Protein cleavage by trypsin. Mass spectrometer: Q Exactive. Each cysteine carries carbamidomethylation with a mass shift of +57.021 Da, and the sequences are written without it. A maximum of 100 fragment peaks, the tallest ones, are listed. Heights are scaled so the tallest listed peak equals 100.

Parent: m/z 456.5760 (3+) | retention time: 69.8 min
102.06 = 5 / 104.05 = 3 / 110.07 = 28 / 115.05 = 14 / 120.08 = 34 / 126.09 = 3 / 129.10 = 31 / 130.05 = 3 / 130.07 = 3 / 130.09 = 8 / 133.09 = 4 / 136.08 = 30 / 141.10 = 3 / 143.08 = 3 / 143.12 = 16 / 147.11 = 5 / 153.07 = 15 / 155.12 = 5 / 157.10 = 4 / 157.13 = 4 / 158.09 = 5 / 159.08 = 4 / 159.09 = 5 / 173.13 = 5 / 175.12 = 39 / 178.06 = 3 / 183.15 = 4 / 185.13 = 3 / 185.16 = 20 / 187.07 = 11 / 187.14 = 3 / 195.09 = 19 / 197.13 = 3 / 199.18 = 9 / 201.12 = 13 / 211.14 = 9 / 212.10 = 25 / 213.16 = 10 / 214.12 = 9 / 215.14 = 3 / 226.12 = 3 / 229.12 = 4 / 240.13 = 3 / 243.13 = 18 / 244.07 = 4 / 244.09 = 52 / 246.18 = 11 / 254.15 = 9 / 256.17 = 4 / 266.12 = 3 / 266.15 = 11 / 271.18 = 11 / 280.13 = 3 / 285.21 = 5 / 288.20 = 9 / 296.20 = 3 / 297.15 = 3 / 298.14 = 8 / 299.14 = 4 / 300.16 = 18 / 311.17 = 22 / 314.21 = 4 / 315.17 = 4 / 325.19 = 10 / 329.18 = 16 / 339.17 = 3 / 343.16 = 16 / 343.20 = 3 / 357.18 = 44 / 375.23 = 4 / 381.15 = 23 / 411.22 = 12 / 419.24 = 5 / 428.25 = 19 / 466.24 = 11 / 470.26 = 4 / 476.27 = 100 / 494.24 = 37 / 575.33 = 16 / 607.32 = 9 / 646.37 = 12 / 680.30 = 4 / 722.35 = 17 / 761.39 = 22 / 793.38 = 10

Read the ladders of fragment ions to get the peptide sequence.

The neutral mass is 1366.706 Da for the 3+ precursor at m/z 456.5760.

Starting from water plus a proton (19.018), the y series reads from the C-terminus:
y1 175.12: +156.10 = R
y2 288.20: +113.08 = L/I
y3 419.24: +131.04 = M
y4 476.27: +57.03 = G
y5 575.33: +99.06 = V
y6 646.37: +71.04 = A
y7 761.39: +115.02 = D
Gap from the last y ion to MH+: 606.32 = an unresolved gap

b-ion series, N-terminus onward, starting at 1.007 (a proton):
b2 195.09: +194.08 = a gap that fits G + H (order open)
b3 266.12: +71.03 = A
b4 381.15: +115.03 = D
b5 494.24: +113.09 = L/I
b6 607.32: +113.08 = L/I
b7 722.35: +115.03 = D
b8 793.38: +71.03 = A

Result: <194.08>ADLLDAVGMLR, incomplete where a mass is shown. Leu and Ile weigh the same, so both are written L.

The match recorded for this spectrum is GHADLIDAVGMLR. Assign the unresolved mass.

194.08 Da is GH, whose residues add up to 194.080.
Its calculated mass is 1366.703 Da, and the precursor gives 1366.706.

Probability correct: 99%
Fragment ions: y4 476.27, y1 175.12, b5 494.24, Imm-H 110.07, b4 381.15, y7 761.39, b2 195.09, internal ADL 300.16, b7 722.35, internal DAVG 343.16, y5 575.33, y6 646.37, a5 466.24, y2-NH3 271.18, b8 793.38, b6 607.32, y2 288.20, y3 419.24, y1-NH3 158.09, b3 266.12, Imm-M 104.05